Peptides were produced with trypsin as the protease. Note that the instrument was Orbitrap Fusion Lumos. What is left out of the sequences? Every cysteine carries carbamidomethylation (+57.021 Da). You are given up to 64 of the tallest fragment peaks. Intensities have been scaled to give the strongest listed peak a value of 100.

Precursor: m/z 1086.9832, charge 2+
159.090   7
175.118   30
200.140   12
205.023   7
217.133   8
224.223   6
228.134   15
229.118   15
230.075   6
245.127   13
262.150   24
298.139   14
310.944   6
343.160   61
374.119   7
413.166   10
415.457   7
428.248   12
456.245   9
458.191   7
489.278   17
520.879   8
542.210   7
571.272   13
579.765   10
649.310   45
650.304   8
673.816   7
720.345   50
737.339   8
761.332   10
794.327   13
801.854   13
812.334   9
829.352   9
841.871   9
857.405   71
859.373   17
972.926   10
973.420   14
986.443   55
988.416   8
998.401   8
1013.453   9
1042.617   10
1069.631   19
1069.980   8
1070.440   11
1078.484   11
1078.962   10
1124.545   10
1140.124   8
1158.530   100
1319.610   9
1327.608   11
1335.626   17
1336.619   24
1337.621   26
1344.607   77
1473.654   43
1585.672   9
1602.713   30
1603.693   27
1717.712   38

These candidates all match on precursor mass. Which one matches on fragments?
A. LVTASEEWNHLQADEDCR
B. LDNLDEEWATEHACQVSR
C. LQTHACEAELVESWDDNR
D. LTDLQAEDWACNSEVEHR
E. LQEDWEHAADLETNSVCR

B; LDNLDEEWATEHACQVSR.

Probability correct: 99%
Matched peaks: 1158.530 y(10), 1344.607 y(11), 857.405 y(7), 343.160 b(3), 986.443 y(8), 720.345 y(6), 649.310 y(5), 1473.654 y(12), 1717.712 y(14), 1602.713 y(13), 175.118 y(1), 262.150 y(2), 859.373 y(14)++, 489.278 y(4), 228.134 NL internal, 229.118 b(2), 973.420 y(16)++ iso1, 245.127 y(2)-NH3, 801.854 y(13)++, 571.272 b(5), 428.248 a(4), 200.140 NL-CO internal, 972.926 y(16)++, 579.765 y(10)++, 1585.672 y(13)-NH3, 829.352 b(7), 456.245 b(4), 812.334 b(7)-NH3, 998.401 b(8)-NH3, 737.339 y(12)++, 374.119 DEE internal, 458.191 DNLD internal, 159.090 immonium W, 230.075 DN internal